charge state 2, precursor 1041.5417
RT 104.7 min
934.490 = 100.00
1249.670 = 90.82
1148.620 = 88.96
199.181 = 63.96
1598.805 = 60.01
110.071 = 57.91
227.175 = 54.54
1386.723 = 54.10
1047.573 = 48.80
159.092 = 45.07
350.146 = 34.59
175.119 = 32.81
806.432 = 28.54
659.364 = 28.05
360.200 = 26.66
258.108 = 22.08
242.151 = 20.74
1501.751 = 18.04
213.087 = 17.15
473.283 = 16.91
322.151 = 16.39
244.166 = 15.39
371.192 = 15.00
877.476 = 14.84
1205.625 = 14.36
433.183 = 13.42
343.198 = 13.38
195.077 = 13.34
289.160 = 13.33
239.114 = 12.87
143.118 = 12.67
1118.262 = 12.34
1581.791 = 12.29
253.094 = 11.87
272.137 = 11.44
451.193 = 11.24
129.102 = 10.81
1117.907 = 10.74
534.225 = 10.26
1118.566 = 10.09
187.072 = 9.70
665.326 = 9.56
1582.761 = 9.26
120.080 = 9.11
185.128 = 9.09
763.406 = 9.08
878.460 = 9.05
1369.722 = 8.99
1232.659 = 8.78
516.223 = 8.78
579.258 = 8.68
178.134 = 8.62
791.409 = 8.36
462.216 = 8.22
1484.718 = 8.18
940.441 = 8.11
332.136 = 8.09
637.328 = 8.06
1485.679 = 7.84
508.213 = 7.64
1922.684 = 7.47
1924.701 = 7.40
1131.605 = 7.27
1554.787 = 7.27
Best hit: ILAGEPDHTTLGAFWLANR
Conf.: 0.99
Modifications: none
Elemental formula: C95H144N26O27
Error: -0.3 ppm
Share of listed intensity explained: 80%
Peak labels:
934.490 = 100.00 = y8
1249.670 = 90.82 = y11
1148.620 = 88.96 = y10
199.181 = 63.96 = a2
1598.805 = 60.01 = y14
110.071 = 57.91 = imm. H
227.175 = 54.54 = b2
1386.723 = 54.10 = y12
1047.573 = 48.80 = y9
159.092 = 45.07 = imm. W
350.146 = 34.59 = int. PDH
175.119 = 32.81 = y1
806.432 = 28.54 = y6
659.364 = 28.05 = y5
360.200 = 26.66 = y3
258.108 = 22.08 = int. AGE
242.151 = 20.74 = int. LAG
1501.751 = 18.04 = y13
213.087 = 17.15 = int. PD
473.283 = 16.91 = y4
322.151 = 16.39 = n/a
244.166 = 15.39 = n/a
371.192 = 15.00 = int. LAGE
877.476 = 14.84 = y7
1205.625 = 14.36 = b12
433.183 = 13.42 = n/a
343.198 = 13.38 = int. TLGA
195.077 = 13.34 = n/a
289.160 = 13.33 = y2
239.114 = 12.87 = int. HT
143.118 = 12.67 = n/a
1118.262 = 12.34 = n/a
1581.791 = 12.29 = y14-17
253.094 = 11.87 = int. DH
272.137 = 11.44 = y2-17
451.193 = 11.24 = int. PDHT
129.102 = 10.81 = n/a
1117.907 = 10.74 = n/a
534.225 = 10.26 = n/a
1118.566 = 10.09 = n/a
187.072 = 9.70 = int. GE
665.326 = 9.56 = int. PDHTTL
1582.761 = 9.26 = n/a
120.080 = 9.11 = imm. F
185.128 = 9.09 = int. LA
763.406 = 9.08 = n/a
878.460 = 9.05 = n/a
1369.722 = 8.99 = n/a
1232.659 = 8.78 = n/a
516.223 = 8.78 = n/a
579.258 = 8.68 = n/a
178.134 = 8.62 = n/a
791.409 = 8.36 = n/a
462.216 = 8.22 = int. GAFW
1484.718 = 8.18 = y13-17
940.441 = 8.11 = n/a
332.136 = 8.09 = n/a
637.328 = 8.06 = n/a
1485.679 = 7.84 = n/a
508.213 = 7.64 = n/a
1922.684 = 7.47 = n/a
1924.701 = 7.40 = n/a
1131.605 = 7.27 = y10-17
1554.787 = 7.27 = n/a

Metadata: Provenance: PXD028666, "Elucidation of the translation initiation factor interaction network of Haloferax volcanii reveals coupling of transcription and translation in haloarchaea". Species of origin: Haloferax volcanii. Recorded for this sample: material: cytoplasmic extract, nickel affinity eluate; extract: His6-tag co-affinity isolation, tryptic digest. Protease used: trypsin. Instrument and fragmentation method: LTQ Orbitrap Velos, HCD.